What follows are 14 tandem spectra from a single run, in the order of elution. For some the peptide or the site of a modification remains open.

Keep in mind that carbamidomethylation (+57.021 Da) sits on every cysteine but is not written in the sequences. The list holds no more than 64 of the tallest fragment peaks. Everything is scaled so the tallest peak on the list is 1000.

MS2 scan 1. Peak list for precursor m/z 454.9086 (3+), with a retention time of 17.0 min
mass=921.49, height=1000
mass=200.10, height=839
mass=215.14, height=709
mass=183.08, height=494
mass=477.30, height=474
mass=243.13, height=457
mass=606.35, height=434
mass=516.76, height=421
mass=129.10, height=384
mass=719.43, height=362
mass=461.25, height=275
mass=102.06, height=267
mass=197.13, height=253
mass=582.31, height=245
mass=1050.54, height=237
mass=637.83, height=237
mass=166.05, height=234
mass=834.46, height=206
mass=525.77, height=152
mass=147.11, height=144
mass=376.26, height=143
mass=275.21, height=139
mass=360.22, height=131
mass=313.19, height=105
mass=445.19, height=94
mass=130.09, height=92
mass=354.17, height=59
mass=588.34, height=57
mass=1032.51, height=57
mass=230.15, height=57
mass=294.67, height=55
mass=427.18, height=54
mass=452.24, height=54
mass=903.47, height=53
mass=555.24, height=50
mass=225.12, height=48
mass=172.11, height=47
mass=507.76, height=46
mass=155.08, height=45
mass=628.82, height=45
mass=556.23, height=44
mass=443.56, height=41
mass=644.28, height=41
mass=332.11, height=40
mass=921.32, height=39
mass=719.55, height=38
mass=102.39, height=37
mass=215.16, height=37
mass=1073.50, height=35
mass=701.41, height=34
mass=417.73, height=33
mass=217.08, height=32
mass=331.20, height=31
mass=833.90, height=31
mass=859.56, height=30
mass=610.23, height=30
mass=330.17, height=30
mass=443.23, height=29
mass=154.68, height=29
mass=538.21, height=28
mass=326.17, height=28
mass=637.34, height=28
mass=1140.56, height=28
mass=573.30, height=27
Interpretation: AQLESDLETTKK
Confidence: 99%
Alternatives: none found
Peak assignments: 921.49 -> y8, 200.10 -> b2, 215.14 -> LE-CO internal, 183.08 -> b2-NH3, 477.30 -> y4, 243.13 -> LE internal, 606.35 -> y5, 516.76 -> y9-H2O^2, 129.10 -> y1-H2O, 719.43 -> y6, 461.25 -> y8^2, 102.06 -> E immonium, 582.31 -> y10^2, 1050.54 -> y9, 637.83 -> y11-NH3^2, 834.46 -> y7, 525.77 -> y9^2, 147.11 -> y1, 376.26 -> y3, 275.21 -> y2, 360.22 -> y6^2, 313.19 -> b3, 445.19 -> LESD internal, 130.09 -> y1-NH3, 588.34 -> y5-H2O, 1032.51 -> y9-H2O, 230.15 -> y4-H2O^2, 294.67 -> y5-H2O^2, 452.24 -> y8-H2O^2, 225.12 -> LE-H2O internal, 172.11 -> a2, 644.28 -> b6, 332.11 -> ESD internal, 417.73 -> y7^2, 217.08 -> ES internal, 331.20 -> TTK internal, 330.17 -> LES internal, 637.34 -> y11-H2O^2, 573.30 -> y10-H2O^2

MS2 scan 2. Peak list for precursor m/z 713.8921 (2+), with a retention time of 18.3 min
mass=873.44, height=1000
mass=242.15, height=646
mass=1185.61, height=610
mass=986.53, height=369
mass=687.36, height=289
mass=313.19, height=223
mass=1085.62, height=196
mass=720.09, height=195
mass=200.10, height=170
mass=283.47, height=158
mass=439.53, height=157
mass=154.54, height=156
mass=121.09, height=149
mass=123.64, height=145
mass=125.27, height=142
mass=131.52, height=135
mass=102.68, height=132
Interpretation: LQAQLSVQQQQR
Confidence: 90%
Alternatives: none found
Peak assignments: 873.44 -> y7, 242.15 -> b2, 1185.61 -> y10, 986.53 -> y8, 687.36 -> y5, 313.19 -> b3

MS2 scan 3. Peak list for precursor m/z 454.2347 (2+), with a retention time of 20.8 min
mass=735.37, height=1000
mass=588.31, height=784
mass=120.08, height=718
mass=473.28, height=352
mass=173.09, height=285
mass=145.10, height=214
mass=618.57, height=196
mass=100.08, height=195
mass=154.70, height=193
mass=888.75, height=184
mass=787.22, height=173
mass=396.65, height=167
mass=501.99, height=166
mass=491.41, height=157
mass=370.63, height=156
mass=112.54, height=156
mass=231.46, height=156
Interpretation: ATFDQLGR
Confidence: 90%
Alternatives: none found
Peak assignments: 735.37 -> y6, 588.31 -> y5, 120.08 -> F immonium, 473.28 -> y4, 173.09 -> b2, 145.10 -> a2

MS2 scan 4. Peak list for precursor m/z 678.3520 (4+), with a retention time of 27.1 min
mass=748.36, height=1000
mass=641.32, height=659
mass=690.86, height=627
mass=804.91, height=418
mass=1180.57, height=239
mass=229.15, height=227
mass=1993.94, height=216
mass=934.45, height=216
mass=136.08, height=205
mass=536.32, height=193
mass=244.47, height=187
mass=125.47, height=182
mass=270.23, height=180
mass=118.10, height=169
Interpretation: LNHKPFTYTIDVTSDKAQDVYVR
Confidence: 60%
Alternatives: none found
Peak assignments: 748.36 -> y13^2, 641.32 -> y11^2, 690.86 -> y12^2, 804.91 -> y14^2, 136.08 -> Y immonium, 536.32 -> y4

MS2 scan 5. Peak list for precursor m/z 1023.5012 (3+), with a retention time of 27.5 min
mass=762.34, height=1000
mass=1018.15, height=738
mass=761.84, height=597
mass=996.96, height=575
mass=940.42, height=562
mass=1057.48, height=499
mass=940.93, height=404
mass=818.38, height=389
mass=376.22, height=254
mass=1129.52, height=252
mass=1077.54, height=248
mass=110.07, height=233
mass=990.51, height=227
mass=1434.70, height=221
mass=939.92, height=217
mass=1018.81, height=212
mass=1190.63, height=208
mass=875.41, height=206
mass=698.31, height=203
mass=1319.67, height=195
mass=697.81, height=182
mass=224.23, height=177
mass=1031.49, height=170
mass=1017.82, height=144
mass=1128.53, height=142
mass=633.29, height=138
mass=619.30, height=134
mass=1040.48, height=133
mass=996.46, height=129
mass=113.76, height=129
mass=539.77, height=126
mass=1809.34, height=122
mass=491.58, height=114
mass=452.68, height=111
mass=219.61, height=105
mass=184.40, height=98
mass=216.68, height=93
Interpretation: RQAEQELSDAHEQLNELSAQNTSISAAK
Confidence: 90%
Alternatives: none found
Peak assignments: 762.34 -> b13^2+i, 761.84 -> b13^2, 1057.48 -> b9, 818.38 -> b14^2, 376.22 -> y4, 1077.54 -> y11, 110.07 -> H immonium, 990.51 -> y10, 939.92 -> b16^2, 1190.63 -> y12, 875.41 -> b15^2, 698.31 -> b12^2+i, 1319.67 -> y13, 697.81 -> b12^2, 1031.49 -> b18-NH3^2, 1017.82 -> precursor-NH3^3, 1128.53 -> b10, 633.29 -> b11^2, 1040.48 -> b9-NH3, 996.46 -> b17^2

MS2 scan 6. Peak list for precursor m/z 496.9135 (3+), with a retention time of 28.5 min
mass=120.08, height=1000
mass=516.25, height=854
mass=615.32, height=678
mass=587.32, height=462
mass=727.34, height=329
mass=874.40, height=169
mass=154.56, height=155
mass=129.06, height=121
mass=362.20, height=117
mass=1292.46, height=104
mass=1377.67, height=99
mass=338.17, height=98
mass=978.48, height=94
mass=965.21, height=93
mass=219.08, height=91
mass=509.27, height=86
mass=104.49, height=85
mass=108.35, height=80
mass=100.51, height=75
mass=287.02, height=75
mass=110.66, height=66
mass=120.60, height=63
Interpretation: RTGSNVFSMFSQK
Confidence: 90%
Alternatives: none found
Peak assignments: 120.08 -> F immonium, 516.25 -> b5, 615.32 -> b6, 587.32 -> a6, 727.34 -> y6, 874.40 -> y7, 362.20 -> y3, 219.08 -> SM internal, 509.27 -> y4

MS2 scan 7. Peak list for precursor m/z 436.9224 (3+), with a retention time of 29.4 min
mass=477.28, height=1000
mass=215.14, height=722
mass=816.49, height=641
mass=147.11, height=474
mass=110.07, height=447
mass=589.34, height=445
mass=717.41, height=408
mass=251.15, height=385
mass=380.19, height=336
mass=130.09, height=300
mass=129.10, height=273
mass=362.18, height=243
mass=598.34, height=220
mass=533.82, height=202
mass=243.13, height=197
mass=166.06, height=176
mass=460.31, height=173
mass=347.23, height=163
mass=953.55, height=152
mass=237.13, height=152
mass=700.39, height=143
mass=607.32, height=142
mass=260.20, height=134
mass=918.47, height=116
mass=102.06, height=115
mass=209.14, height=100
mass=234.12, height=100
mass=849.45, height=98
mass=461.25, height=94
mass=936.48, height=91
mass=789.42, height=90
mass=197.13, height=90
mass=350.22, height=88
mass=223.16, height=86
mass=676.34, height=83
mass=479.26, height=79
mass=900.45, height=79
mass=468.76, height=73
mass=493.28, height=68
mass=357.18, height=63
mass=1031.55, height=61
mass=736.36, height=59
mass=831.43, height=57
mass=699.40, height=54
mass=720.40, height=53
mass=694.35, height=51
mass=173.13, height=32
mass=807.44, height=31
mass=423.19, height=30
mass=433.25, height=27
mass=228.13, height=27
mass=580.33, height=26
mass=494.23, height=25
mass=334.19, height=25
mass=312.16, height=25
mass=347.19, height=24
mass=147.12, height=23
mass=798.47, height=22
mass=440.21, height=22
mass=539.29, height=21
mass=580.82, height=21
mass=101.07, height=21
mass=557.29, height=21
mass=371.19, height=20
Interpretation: LEIHVQELSIK
Confidence: 99%
Alternatives: none found
Peak assignments: 477.28 -> y8^2, 215.14 -> a2, 816.49 -> y7, 147.11 -> y1, 110.07 -> H immonium, 589.34 -> y10-H2O^2, 717.41 -> y6, 251.15 -> IH internal, 380.19 -> EIH internal, 130.09 -> y1-NH3, 129.10 -> y1-H2O, 362.18 -> EIH-H2O internal, 598.34 -> y10^2, 533.82 -> y9^2, 243.13 -> b2, 460.31 -> y4, 347.23 -> y3, 953.55 -> y8, 237.13 -> HV internal, 700.39 -> y6-NH3, 260.20 -> y2, 102.06 -> E immonium, 209.14 -> HV-CO internal, 849.45 -> b7, 350.22 -> IHV internal, 223.16 -> IH-CO internal, 479.26 -> EIHV internal, 468.76 -> y8-NH3^2, 493.28 -> b4, 357.18 -> VQE internal, 1031.55 -> b9-H2O, 831.43 -> b7-H2O, 699.40 -> y6-H2O, 720.40 -> b6, 228.13 -> VQ internal, 494.23 -> HVQE internal, 798.47 -> y7-H2O, 101.07 -> Q immonium, 371.19 -> QEL internal

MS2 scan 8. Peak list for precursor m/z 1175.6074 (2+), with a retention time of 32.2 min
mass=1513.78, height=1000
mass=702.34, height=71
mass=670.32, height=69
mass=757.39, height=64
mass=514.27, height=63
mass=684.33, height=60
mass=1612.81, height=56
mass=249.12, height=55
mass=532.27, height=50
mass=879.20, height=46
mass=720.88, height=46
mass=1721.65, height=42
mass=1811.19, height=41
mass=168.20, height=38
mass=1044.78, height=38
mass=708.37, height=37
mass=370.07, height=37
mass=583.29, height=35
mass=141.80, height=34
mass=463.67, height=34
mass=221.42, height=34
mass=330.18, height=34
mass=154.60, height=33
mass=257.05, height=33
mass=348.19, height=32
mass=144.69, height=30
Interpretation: TFVTTSTVPGSQVYLVQETHR
Confidence: 90%
Alternatives: none found
Peak assignments: 1513.78 -> y13, 670.32 -> y5, 757.39 -> y13^2, 1612.81 -> y14, 249.12 -> b2, 532.27 -> b5-H2O, 330.18 -> b3-H2O, 348.19 -> b3

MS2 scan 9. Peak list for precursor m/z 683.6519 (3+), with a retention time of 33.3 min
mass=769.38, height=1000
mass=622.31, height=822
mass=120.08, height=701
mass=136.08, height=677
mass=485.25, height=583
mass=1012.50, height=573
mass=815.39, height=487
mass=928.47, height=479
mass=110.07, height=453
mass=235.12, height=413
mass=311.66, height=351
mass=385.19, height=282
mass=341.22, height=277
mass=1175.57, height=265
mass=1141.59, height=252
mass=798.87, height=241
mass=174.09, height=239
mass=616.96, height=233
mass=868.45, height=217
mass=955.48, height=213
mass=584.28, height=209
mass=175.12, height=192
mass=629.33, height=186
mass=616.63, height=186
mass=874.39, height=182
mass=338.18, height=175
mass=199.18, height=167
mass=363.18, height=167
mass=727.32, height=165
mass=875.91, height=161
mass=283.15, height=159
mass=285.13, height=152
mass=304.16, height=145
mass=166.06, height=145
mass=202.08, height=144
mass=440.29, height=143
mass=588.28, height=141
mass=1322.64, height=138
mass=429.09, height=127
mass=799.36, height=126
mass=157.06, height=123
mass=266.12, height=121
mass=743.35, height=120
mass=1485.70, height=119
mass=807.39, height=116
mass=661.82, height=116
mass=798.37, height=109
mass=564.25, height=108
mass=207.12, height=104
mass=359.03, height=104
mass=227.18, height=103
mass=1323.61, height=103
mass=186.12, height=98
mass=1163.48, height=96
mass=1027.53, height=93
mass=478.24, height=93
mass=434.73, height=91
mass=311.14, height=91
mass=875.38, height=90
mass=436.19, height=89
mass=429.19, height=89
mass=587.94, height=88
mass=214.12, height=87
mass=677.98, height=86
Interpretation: NSPHQYFYGSVFHFYR
Confidence: 99%
Alternatives: none found
Peak assignments: 769.38 -> y5, 622.31 -> y4, 120.08 -> F immonium, 136.08 -> Y immonium, 485.25 -> y3, 1012.50 -> y8, 110.07 -> H immonium, 235.12 -> PH internal, 311.66 -> y4^2, 385.19 -> y5^2, 1175.57 -> y9, 798.87 -> y12-NH3^2, 174.09 -> a2, 616.96 -> y14^3+i, 868.45 -> y6, 955.48 -> y7, 584.28 -> y13^3, 175.12 -> y1, 616.63 -> y14^3, 874.39 -> b7, 338.18 -> y2, 363.18 -> PHQ internal, 727.32 -> b6, 875.91 -> y13^2, 283.15 -> YF-CO internal, 285.13 -> FH internal, 202.08 -> b2, 588.28 -> y9^2, 1322.64 -> y10, 266.12 -> HQ internal, 743.35 -> y11^2, 1485.70 -> y11, 807.39 -> y12^2, 661.82 -> y10^2, 564.25 -> b5, 207.12 -> PH-CO internal, 478.24 -> y7^2, 434.73 -> y6^2, 311.14 -> YF internal, 436.19 -> b4, 429.19 -> b7-NH3^2, 677.98 -> precursor-NH3^3

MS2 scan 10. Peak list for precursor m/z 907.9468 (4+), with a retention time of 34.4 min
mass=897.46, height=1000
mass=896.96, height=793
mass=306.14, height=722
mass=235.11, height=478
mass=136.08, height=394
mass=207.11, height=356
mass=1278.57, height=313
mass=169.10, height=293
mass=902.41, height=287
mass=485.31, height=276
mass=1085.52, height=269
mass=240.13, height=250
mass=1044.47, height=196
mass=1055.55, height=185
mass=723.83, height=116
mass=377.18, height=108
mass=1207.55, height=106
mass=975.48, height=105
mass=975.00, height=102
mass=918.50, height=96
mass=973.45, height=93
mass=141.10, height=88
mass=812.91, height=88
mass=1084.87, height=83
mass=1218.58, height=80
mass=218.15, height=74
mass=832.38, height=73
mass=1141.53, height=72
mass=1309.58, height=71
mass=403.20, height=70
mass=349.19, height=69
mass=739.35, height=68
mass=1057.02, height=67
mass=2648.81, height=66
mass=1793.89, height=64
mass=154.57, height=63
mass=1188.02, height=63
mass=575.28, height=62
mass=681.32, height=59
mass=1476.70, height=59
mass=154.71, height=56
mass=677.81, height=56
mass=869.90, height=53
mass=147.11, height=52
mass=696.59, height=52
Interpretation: AYAAPAAYHGYAAPAAYGVPAYATAYHGAAYAPAVAK
Confidence: 90%
Alternatives: none found
Peak assignments: 897.46 -> y18^2+i, 896.96 -> y18^2, 306.14 -> b3, 235.11 -> b2, 136.08 -> Y immonium, 207.11 -> a2, 1278.57 -> b13, 169.10 -> AP internal, 485.31 -> y5, 240.13 -> AAP internal, 1055.55 -> y11, 723.83 -> b15^2, 377.18 -> b4, 1207.55 -> b12, 975.00 -> y20^2, 918.50 -> y10, 973.45 -> b10, 141.10 -> AP-CO internal, 812.91 -> y16^2, 1084.87 -> y33^3, 218.15 -> y2, 403.20 -> YAAP internal, 349.19 -> a4, 575.28 -> PAYATA internal, 147.11 -> y1

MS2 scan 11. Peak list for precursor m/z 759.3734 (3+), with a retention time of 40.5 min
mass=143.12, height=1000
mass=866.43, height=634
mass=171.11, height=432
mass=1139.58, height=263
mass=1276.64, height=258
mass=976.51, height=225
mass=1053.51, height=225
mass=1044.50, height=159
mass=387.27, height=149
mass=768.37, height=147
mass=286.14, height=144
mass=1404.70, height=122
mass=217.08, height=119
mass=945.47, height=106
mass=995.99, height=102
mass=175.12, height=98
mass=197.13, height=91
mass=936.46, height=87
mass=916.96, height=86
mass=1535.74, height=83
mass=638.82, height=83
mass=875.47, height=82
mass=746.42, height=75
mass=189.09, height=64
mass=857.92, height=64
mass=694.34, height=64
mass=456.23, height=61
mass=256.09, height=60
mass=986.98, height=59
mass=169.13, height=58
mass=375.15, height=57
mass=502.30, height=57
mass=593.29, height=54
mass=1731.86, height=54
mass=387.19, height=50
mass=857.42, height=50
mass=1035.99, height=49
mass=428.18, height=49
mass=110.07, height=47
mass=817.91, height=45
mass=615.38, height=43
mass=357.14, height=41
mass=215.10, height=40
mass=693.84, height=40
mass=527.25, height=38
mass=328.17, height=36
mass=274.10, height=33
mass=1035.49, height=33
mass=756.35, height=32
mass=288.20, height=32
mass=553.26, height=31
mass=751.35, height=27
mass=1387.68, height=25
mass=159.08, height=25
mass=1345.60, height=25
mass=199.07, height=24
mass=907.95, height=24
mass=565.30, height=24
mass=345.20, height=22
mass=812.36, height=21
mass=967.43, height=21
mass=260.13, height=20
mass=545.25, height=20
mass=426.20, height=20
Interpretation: AVDTGTPVMQHYTEMLDVIR
Confidence: 99%
Alternatives: none found
Peak assignments: 143.12 -> a2, 866.43 -> y14^2, 171.11 -> b2, 1139.58 -> y9, 1276.64 -> y10, 976.51 -> y8, 1053.51 -> y18^2, 1044.50 -> y18-H2O^2, 387.27 -> y3, 768.37 -> y12^2, 286.14 -> b3, 1404.70 -> y11, 217.08 -> DT internal, 945.47 -> y16^2, 995.99 -> y17^2, 175.12 -> y1, 197.13 -> PV internal, 936.46 -> y16-H2O^2, 916.96 -> y15^2, 1535.74 -> y12, 638.82 -> y10^2, 875.47 -> y7, 746.42 -> y6, 189.09 -> DT-CO internal, 857.92 -> y14-NH3^2, 694.34 -> y11-NH3^2, 456.23 -> PVMQ internal, 256.09 -> DTG-H2O internal, 986.98 -> y17-H2O^2, 169.13 -> PV-CO internal, 375.15 -> DTGT internal, 502.30 -> y4, 593.29 -> PVMQH internal, 1731.86 -> y14, 387.19 -> b4, 857.42 -> y14-H2O^2, 110.07 -> H immonium, 817.91 -> y13^2, 615.38 -> y5, 215.10 -> VD internal, 693.84 -> y11-H2O^2, 527.25 -> b6-H2O, 328.17 -> PVM internal, 274.10 -> DTG internal, 756.35 -> PVMQHY internal, 288.20 -> y2, 159.08 -> TG internal, 199.07 -> DT-H2O internal, 907.95 -> y15-H2O^2, 545.25 -> b6, 426.20 -> b5-H2O

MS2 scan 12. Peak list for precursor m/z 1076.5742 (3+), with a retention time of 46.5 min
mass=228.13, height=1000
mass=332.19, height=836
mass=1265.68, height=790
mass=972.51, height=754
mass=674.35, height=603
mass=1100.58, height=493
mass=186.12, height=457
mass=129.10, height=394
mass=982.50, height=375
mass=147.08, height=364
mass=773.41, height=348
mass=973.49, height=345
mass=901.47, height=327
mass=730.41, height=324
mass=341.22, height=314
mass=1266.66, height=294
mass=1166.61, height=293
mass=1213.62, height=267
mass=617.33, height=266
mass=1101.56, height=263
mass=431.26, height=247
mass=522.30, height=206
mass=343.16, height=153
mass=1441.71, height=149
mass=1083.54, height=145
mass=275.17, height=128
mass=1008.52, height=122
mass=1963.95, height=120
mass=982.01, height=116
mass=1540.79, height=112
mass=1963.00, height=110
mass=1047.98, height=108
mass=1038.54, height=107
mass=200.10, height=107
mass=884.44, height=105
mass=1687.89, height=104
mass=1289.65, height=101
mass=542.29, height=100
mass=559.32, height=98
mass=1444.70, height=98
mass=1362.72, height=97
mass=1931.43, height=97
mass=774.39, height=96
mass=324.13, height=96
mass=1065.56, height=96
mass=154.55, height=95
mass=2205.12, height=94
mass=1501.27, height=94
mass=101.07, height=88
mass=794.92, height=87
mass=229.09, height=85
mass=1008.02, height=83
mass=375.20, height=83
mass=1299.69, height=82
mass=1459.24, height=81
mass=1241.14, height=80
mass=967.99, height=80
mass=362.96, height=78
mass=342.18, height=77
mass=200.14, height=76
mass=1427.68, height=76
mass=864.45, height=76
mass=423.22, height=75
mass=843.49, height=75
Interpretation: INLFEILGEHVPPEVVNNLQAQVDQVGKQ
Confidence: 99%
Alternatives: none found
Peak assignments: 228.13 -> b2, 332.19 -> y3, 1265.68 -> b11, 972.51 -> y9, 674.35 -> y6, 1100.58 -> y10, 186.12 -> GK internal, 147.08 -> y1, 773.41 -> y7, 973.49 -> y18-NH3^2, 901.47 -> y8, 730.41 -> b6, 341.22 -> b3, 1166.61 -> b10, 617.33 -> b5, 431.26 -> y4, 343.16 -> QVD internal, 1083.54 -> y10-NH3, 275.17 -> y2, 1008.52 -> b18^2+i, 982.01 -> y18^2, 1540.79 -> y14, 1963.00 -> y18, 200.10 -> QA internal, 884.44 -> y8-NH3, 1687.89 -> b15, 542.29 -> y5-NH3, 559.32 -> y5, 1362.72 -> b12, 324.13 -> GEH internal, 101.07 -> Q immonium, 794.92 -> b14^2, 229.09 -> NN internal, 1008.02 -> b18^2, 375.20 -> NLF internal, 1241.14 -> y23-NH3^2, 342.18 -> NNL internal, 200.14 -> a2, 843.49 -> b7

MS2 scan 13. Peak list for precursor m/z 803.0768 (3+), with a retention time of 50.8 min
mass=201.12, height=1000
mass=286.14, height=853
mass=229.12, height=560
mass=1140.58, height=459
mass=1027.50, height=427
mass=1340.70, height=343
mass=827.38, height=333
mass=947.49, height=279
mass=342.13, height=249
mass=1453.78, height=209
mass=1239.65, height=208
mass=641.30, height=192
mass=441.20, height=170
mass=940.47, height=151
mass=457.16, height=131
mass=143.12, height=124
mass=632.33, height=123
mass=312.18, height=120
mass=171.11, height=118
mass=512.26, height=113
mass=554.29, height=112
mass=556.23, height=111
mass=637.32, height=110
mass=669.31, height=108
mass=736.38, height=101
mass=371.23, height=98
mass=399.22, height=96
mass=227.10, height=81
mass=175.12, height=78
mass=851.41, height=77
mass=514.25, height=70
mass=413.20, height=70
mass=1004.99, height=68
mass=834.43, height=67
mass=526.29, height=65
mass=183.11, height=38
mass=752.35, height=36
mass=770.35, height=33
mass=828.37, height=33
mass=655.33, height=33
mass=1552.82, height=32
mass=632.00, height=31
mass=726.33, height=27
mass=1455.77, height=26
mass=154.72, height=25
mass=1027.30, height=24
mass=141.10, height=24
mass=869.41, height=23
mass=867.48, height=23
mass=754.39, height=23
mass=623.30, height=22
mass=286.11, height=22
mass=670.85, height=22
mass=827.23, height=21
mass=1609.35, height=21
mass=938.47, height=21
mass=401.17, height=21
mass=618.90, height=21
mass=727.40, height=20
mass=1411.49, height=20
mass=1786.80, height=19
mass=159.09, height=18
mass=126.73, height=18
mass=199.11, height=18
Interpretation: DLGLDPEDVLTVLSLWEAEHR
Confidence: 99%
Alternatives: none found
Peak assignments: 201.12 -> a2, 286.14 -> b3, 229.12 -> b2, 1140.58 -> y9, 1027.50 -> y8, 1340.70 -> y11, 827.38 -> y6, 947.49 -> y16^2, 342.13 -> DPE internal, 1453.78 -> y12, 1239.65 -> y10, 641.30 -> y5, 441.20 -> PEDV internal, 940.47 -> y7, 457.16 -> DPED internal, 143.12 -> LG-CO internal, 312.18 -> y2, 171.11 -> LG internal, 512.26 -> y4, 554.29 -> PEDVL internal, 371.23 -> a4, 399.22 -> b4, 227.10 -> PE internal, 175.12 -> y1, 514.25 -> b5, 655.33 -> PEDVLT internal, 670.85 -> y11^2, 727.40 -> y12^2, 159.09 -> W immonium, 199.11 -> PE-CO internal

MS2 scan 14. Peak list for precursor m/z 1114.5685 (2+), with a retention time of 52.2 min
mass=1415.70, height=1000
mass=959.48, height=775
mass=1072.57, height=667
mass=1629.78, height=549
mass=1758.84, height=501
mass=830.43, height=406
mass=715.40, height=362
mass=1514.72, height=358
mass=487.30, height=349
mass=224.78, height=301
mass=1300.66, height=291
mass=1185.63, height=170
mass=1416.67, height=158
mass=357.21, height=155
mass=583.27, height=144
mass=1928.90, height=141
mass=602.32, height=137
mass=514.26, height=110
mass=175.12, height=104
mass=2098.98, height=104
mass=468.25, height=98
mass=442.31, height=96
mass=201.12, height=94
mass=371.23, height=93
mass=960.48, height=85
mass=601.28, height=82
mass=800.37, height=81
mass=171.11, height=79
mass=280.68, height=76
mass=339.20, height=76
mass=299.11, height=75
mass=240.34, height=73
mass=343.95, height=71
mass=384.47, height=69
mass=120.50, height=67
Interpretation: LSVGLEDVDDLIEDLDQALR
Confidence: 99%
Alternatives: none found
Peak assignments: 1415.70 -> y12, 959.48 -> y8, 1072.57 -> y9, 1629.78 -> y14, 1758.84 -> y15, 830.43 -> y7, 715.40 -> y6, 487.30 -> y4, 1300.66 -> y11, 1185.63 -> y10, 357.21 -> b4, 602.32 -> y5, 175.12 -> y1, 201.12 -> b2, 171.11 -> GL internal, 339.20 -> b4-H2O

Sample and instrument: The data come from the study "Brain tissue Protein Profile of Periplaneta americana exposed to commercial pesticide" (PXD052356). The sample was prepared from Periplaneta americana. Proteome of brain tissue from American cockroaches killed by exposure to a commercial pesticide (Laxman Rekha) was profiled to identify proteins expressed under pesticide stress. A single pooled brain lysate from treated insects was analysed. Recorded for this sample: material: brain tissue; treatment: commercial pesticide (Laxman Rekha). Protease used: trypsin. Acquired on Q Exactive with HCD.